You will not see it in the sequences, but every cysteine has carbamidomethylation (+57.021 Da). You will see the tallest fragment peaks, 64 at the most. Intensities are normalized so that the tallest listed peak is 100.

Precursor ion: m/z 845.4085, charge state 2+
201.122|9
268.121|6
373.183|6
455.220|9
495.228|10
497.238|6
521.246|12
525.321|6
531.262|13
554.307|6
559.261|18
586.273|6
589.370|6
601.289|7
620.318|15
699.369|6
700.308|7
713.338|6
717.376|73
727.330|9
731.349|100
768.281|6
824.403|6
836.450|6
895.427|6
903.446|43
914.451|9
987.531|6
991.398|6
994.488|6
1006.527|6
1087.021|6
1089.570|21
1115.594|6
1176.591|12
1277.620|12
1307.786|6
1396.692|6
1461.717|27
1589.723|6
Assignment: VEPSTSWWPVSSAEK (0.99)
Modifications: none
Monoisotopic mass: 1688.8046 Da
Explained intensity: 56%
Cleavages seen: 7 of 14
Source protein: Integrin alpha-7 (Itga7, Q61738)
Taxon: Mus musculus
Observed mass: 1688.802 Da
Order taken from the database: V1-E2, P3-S4, V10-K15
Matched peaks: 201.122 a2 | 601.289 b6 | 620.318 y6 | 699.369 y7-18 | 717.376 y7 | 731.349 y13^2 | 903.446 y8 | 1176.591 y10 | 1277.620 y11 | 1461.717 y13

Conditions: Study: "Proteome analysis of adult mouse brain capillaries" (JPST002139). Species of origin: Mus musculus. Experimental condition: time: adult. Digestion protease: trypsin. Data acquired on TripleTOF 5600.